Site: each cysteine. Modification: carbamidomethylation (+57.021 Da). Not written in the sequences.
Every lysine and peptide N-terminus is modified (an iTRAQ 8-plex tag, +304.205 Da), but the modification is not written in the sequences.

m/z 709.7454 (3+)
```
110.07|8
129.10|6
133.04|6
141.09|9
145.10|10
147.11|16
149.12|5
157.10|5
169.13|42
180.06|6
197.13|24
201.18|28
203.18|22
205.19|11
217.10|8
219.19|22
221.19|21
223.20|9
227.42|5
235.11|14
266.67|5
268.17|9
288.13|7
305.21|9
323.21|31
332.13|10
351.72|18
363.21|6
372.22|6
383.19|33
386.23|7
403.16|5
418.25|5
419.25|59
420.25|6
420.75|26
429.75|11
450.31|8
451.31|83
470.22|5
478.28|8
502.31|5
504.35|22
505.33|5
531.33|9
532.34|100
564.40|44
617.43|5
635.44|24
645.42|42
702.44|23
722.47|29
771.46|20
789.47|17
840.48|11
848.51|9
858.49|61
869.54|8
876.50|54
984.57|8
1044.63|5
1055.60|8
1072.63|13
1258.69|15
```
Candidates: {"NIIGSSPVADFSAIK": "99%"}
Observed mass: 2126.214 Da | Order taken from the database: P7-V8
Peak assignments: internal-PV-CO 169.13, internal-PV 197.13, internal-FS-H2O 217.10, internal-FS 235.11, internal-PVA 268.17, intact tag 305.21, internal-PVAD 383.19, b_1 419.25, y_1 451.31, a_2 504.35, b_2 532.34, y_2 564.40, a_3 617.43, y_3 635.44, b_3 645.42, b_4 702.44, y_4 722.47, b_5-H2O 771.46, b_5 789.47, a_6 848.51, b_6-H2O 858.49, y_5 869.54, b_6 876.50, y_6 984.57, a_8 1044.63, y_7 1055.60, b_8 1072.63, b_10 1258.69

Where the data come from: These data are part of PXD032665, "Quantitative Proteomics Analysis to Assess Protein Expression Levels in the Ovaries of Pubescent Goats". Taxonomy: Capra hircus. The sample: strain: Anhui white goat; material: ovary; itraq mix: prepubertal and pubertal ovaries. The protease used was trypsin. Tandem mass spectra were obtained on Q Exactive HF.